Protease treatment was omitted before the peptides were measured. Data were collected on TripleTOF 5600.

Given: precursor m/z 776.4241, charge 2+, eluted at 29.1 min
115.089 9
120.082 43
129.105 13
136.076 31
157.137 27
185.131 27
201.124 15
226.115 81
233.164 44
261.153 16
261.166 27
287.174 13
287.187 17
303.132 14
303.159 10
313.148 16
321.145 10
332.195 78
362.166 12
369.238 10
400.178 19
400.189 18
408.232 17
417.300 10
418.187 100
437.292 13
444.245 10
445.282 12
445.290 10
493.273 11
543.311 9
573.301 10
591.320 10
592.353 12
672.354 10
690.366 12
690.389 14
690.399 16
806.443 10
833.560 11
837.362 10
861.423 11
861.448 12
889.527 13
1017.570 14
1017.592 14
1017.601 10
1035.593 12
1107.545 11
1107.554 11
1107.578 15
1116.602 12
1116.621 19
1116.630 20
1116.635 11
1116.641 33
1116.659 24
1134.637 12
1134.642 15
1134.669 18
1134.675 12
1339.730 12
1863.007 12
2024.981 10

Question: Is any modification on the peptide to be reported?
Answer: No modifications to list.

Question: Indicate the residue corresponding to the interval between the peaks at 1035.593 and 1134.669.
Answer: A gap of 99.076 fits valine (V), residue mass 99.068.

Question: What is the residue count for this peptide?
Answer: 14 residues in total.

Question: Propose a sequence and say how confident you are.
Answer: AIFLFVDKTVPQSS, 99%

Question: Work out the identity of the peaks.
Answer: 120.082 (imm(F)), 157.137 (a2), 185.131 (b2), 303.132 (y3-H2O), 321.145 (y3), 332.195 (b3), 400.178 (y4-H2O), 408.232 (internal-FLF), 418.187 (y4), 444.245 (internal-VDKT), 445.282 (b4), 592.353 (b5), 806.443 (b7), 861.423 (y8), 1017.570 (b9-H2O), 1035.593 (b9), 1107.578 (y10), 1116.641 (b10-H2O), 1134.669 (b10)

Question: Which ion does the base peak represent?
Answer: At m/z 418.187 the ion is y4, which denotes the last 4 residues (PQSS), charge 1+.

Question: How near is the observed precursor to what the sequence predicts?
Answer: That is an error of -0.5 ppm, since the calculated m/z is 776.4245.

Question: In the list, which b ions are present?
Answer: b2, b3, b4, b5, b7, b9 and b10.

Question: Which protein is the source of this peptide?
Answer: Gamma-aminobutyric acid receptor-associated protein-like 2 (GABARAPL2, P60520), residues 75 to 88.